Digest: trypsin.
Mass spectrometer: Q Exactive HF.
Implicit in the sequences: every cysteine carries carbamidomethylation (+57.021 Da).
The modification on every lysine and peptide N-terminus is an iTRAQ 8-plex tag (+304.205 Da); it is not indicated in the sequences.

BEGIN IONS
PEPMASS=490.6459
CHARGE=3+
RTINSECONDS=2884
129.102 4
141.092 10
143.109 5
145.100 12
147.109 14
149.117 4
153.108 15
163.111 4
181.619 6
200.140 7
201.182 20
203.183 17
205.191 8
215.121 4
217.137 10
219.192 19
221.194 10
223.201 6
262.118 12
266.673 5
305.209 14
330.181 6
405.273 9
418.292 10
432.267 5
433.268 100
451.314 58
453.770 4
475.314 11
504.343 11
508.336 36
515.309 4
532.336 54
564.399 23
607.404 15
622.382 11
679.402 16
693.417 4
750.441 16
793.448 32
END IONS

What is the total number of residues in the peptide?
It has 7 residues.

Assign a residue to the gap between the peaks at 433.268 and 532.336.
The two peaks differ by 99.068; this matches valine (V), residue mass 99.068.

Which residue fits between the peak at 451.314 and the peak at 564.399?
The gap is 113.085, which matches leucine or isoleucine (L/I), residue mass 113.084.

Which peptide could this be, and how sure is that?
QVFNLLK, probability 99%

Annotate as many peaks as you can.
int. FN = 262.118 | whole tag = 305.209 | a1 = 405.273 | b1 = 433.268 | y1 = 451.314 | a2 = 504.343 | b2-17 = 515.309 | b2 = 532.336 | y2 = 564.399 | b3 = 679.402 | b4 = 793.448

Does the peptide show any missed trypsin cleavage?
No, none.